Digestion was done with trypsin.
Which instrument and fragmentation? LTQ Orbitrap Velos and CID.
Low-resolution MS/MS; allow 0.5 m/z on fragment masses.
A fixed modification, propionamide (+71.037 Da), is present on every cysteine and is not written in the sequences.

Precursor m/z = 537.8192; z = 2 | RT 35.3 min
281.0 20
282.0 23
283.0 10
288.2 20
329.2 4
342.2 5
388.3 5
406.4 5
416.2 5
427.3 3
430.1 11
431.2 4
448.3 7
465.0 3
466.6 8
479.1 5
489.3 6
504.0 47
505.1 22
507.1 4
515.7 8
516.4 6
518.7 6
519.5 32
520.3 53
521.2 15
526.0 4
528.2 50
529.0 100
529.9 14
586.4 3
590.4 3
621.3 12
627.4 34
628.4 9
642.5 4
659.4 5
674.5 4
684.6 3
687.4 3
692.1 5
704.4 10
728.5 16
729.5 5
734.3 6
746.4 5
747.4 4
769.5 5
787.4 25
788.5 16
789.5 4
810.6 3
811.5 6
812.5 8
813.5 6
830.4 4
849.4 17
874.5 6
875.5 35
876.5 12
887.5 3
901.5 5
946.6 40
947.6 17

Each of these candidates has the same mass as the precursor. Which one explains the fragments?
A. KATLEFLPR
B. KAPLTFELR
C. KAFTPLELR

C.

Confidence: 0.99
Peak identities: 288.2 [y2], 627.4 [y5], 728.5 [y6], 875.5 [y7], 946.6 [y8], 448.3 [b4], 787.4 [b7], 329.2 [b3-18], 769.5 [b7-18], 529.0 [precursor-18(2+)], 628.4 [y5 iso1], 729.5 [y6 iso1], 788.5 [b7 iso1], 876.5 [y7 iso1], 947.6 [y8 iso1]